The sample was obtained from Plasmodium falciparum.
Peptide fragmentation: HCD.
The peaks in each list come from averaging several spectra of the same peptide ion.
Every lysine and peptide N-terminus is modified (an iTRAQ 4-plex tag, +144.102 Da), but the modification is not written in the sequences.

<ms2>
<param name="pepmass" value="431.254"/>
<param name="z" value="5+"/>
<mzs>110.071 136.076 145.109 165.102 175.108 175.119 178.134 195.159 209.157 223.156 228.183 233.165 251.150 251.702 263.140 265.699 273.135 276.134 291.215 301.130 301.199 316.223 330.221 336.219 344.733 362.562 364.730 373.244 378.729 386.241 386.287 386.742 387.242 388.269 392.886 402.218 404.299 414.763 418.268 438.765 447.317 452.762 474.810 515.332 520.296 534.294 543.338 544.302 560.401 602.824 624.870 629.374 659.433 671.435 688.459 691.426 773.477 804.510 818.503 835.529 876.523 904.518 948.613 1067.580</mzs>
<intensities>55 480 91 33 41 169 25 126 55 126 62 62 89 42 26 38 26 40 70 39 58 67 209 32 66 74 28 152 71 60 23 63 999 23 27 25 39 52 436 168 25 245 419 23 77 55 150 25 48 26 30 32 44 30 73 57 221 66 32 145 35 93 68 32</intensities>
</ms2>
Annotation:
y1	175.119
y2	447.317
y3	560.401
y4	688.459
y4 2+	344.733
y5	835.529
y5 2+	418.268
y6	948.613
y6 2+	474.810
y7 2+	543.338
y7 3+	362.562
y8 2+	624.870
b1 2+	209.157
b2 2+	265.699
b3	659.433
b3 2+	330.221
b4	773.477
b4 2+	387.242
b5	904.518
b5 2+	452.762
b6	1067.580
b6 2+	534.294
b7 2+	602.824
b7 3+	402.218
y4-NH3	671.435
y4-NH3 2+	336.219
y5-NH3	818.503
b4-NH3 2+	378.729
a5	876.523
int(HL-CO)	223.156
int(HL)	251.150
int(YH-CO)	273.135
int(FQ)	276.134
int(YH)	301.130
int(LK)	386.287
imm. H	110.071
imm. Y	136.076
cleaved tag	145.109
Possible peptides:
1. KLENMYHLFQLKR | 99%
Modifications: only the fixed ones | Cleavages seen: 12 of 12 | Residues the ladder does not order: none